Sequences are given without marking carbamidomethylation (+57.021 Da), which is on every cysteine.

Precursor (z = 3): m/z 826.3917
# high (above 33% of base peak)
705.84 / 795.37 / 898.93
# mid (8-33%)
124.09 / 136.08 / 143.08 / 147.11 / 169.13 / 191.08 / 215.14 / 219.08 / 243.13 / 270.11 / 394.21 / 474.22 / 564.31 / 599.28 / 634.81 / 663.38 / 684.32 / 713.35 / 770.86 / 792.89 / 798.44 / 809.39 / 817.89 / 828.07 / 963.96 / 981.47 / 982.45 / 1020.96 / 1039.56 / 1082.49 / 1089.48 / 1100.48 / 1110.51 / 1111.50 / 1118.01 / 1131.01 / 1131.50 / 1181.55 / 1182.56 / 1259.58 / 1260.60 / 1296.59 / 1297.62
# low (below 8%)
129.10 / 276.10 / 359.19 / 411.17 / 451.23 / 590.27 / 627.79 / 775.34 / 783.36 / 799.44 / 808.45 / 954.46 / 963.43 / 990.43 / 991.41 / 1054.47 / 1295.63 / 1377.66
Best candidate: LESPSSHTSSSPVAESVPSYWDK
How sure: 0.90
Next best: none found
Mods: none | Formula: C108H161N27O40 | Mass error: +5.6 ppm | Intensity explained: 38% | Cleavages seen: 10 of 22 | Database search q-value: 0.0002 | Precursor neutral mass: 2476.153 Da | Stretches of unproven order: S3-S5, S6-S11, S16-V17, P18-D22
Peak annotations:
| m/z | ion |
|---|---|
| 795.37 | y6 |
| 981.47 | y8 |
| 1100.48 | b11 |
| 243.13 | b2 |
| 1182.56 | y22++ |
| 1181.55 | y10 |
| 1110.51 | y9 |
| 215.14 | a2 |
| 599.28 | b12++ |
| 136.08 | imm Y |
| 1296.59 | b13 |
| 684.32 | b14++ |
| 1082.49 | b11-H2O |
| 982.45 | y18++ |
| 147.11 | y1 |
| 1118.01 | y21++ |
| 129.10 | y1-H2O |
| 783.36 | b16-H2O++ |
| 1377.66 | y12 |
| 590.27 | b12-H2O++ |

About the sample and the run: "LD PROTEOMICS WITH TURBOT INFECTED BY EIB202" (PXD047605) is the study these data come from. The sample was taken from Scophthalmus maximus. Proteins were cut into peptides with trypsin. Instrument used: Q Exactive HF. Fragmentation used: HCD.